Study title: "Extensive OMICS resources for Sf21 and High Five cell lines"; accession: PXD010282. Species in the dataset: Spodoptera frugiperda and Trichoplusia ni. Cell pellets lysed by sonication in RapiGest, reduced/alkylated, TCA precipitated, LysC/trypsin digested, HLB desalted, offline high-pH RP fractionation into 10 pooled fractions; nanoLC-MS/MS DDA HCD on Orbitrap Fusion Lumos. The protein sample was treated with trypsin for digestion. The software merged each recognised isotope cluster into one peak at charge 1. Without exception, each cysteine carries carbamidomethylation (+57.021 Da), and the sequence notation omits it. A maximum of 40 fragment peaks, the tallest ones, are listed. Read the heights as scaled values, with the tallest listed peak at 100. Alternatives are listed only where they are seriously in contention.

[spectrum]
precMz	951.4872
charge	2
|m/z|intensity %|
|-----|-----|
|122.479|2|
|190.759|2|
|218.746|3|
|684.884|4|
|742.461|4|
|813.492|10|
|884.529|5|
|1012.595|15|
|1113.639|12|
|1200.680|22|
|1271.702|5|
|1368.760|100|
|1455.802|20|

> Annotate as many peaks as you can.
742.461 [y6], 813.492 [y7 +A], 884.529 [y8 +A], 1012.595 [y9 +Q], 1113.639 [y10 +T], 1200.680 [y11 +S], 1271.702 [y12 +A], 1368.760 [y13 +P], 684.884 [y13++], 1455.802 [y14 +S]

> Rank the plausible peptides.
  SSSNASPASTQAALNVIQR - secure

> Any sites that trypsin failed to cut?
Missed cleavages: none.